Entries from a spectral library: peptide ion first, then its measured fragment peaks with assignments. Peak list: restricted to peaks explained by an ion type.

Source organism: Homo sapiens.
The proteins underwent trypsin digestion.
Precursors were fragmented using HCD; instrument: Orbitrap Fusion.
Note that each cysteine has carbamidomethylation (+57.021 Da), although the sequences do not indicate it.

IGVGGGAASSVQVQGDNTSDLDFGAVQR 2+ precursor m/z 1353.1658
#1 {303.179, 18%} <y2>
#2 {402.247, 16%} <y3>
#3 {473.286, 7%} <y4>
#4 {530.308, 34%} <y5>
#5 {555.327, 8%} <a8>
#6 {565.312, 11%} <b8-H2O>
#7 {583.321, 10%} <b8>
#8 {652.345, 11%} <b9-H2O>
#9 {677.376, 76%} <y6>
#10 {739.378, 14%} <b10-H2O>
#11 {757.393, 9%} <b10>
#12 {792.406, 38%} <y7>
#13 {838.447, 18%} <b11-H2O>
#14 {856.458, 12%} <b11>
#15 {905.487, 43%} <y8>
#16 {966.508, 10%} <b12-H2O>
#17 {984.509, 21%} <b12>
#18 {1020.510, 19%} <y9>
#19 {1065.573, 12%} <b13-H2O>
#20 {1083.580, 20%} <b13>
#21 {1107.546, 29%} <y10>
#22 {1208.596, 18%} <y11>
#23 {1211.639, 15%} <b14>
#24 {1322.638, 52%} <y12>
#25 {1344.158, 8%} <prec-H2O^2+>
#26 {1344.642, 19%} <prec-NH3^2+>
#27 {1437.670, 16%} <y13>
#28 {1494.690, 100%} <y14>
#29 {1604.748, 14%} <y15-H2O>
#30 {1605.727, 50%} <y15-NH3>
#31 {1622.748, 84%} <y15>
#32 {1721.820, 69%} <y16>
#33 {1831.876, 8%} <y17-H2O>
#34 {1832.855, 29%} <y17-NH3>
#35 {1849.879, 62%} <y17>
#36 {1948.947, 27%} <y18>
#37 {2018.939, 7%} <y19-NH3>
#38 {2035.981, 31%} <y19>
#39 {2105.992, 8%} <y20-NH3>
#40 {2123.008, 38%} <y20>
#41 {2194.041, 25%} <y21>
P(correct): 99%

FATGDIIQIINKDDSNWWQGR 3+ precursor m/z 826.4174
#1 {175.120, 21%} <y1>
#2 {191.119, 100%} <a2>
#3 {199.181, 11%} <II-CO internal>
#4 {202.083, 13%} <SN internal>
#5 {219.114, 81%} <b2>
#6 {227.176, 10%} <II internal>
#7 {232.141, 24%} <y2>
#8 {242.151, 27%} <IQ internal>
#9 {274.104, 36%} <TGD internal>
#10 {286.139, 13%} <GDI internal>
#11 {320.162, 12%} <b3>
#12 {355.236, 25%} <IIQ internal>
#13 {360.200, 26%} <y3>
#14 {387.190, 21%} <TGDI internal>
#15 {474.199, 17%} <b5-H2O>
#16 {546.281, 46%} <y4>
#17 {587.285, 17%} <b6-H2O>
#18 {646.294, 14%} <y10^2+>
#19 {703.318, 22%} <y11^2+>
#20 {703.821, 27%} <y11^2+ isotope>
#21 {732.356, 28%} <y5>
#22 {759.860, 26%} <y12^2+>
#23 {846.408, 19%} <y6>
#24 {871.428, 18%} <y14-H2O^2+>
#25 {871.921, 45%} <y14-NH3^2+>
#26 {880.430, 29%} <y14^2+>
#27 {933.436, 47%} <y7>
#28 {936.974, 62%} <y15^2+>
#29 {993.515, 28%} <y16^2+>
#30 {1048.462, 33%} <y8>
#31 {1051.036, 22%} <y17^2+>
#32 {1079.539, 49%} <y18^2+>
#33 {1130.074, 88%} <y19^2+>
#34 {1163.491, 65%} <y9>
#35 {1165.588, 30%} <y20^2+>
#36 {1291.582, 23%} <y10>
#37 {1388.607, 14%} <y11-NH3>
#38 {1405.630, 71%} <y11>
#39 {1501.700, 11%} <y12-NH3>
#40 {1518.716, 56%} <y12>
#41 {1759.845, 12%} <y14>
P(correct): 99%

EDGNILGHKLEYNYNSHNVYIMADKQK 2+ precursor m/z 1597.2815
#1 {403.268, 14%} <y3>
#2 {518.296, 7%} <y4>
#3 {589.333, 13%} <y5>
#4 {720.375, 18%} <y6>
#5 {833.464, 12%} <y7>
#6 {836.391, 8%} <b8>
#7 {964.496, 11%} <b9>
#8 {996.518, 13%} <y8>
#9 {1059.567, 4%} <b10-H2O>
#10 {1077.574, 5%} <b10>
#11 {1095.583, 5%} <y9>
#12 {1206.616, 9%} <b11>
#13 {1209.629, 9%} <y10>
#14 {1369.677, 7%} <b12>
#15 {1387.633, 8%} <b24-NH3^2+>
#16 {1475.255, 6%} <y25^2+>
#17 {1515.715, 11%} <b26-NH3^2+>
#18 {1547.760, 5%} <y13>
#19 {1588.278, 11%} <prec-H2O^2+>
#20 {1588.768, 100%} <prec-NH3^2+>
#21 {1987.940, 4%} <y16>
#22 {2099.961, 5%} <y17-NH3>
#23 {2116.969, 4%} <y17>
#24 {2198.038, 4%} <b19>
#25 {2199.037, 8%} <b19 isotope>
#26 {2230.062, 5%} <y18>
#27 {2231.070, 10%} <y18 isotope>
P(correct): 98%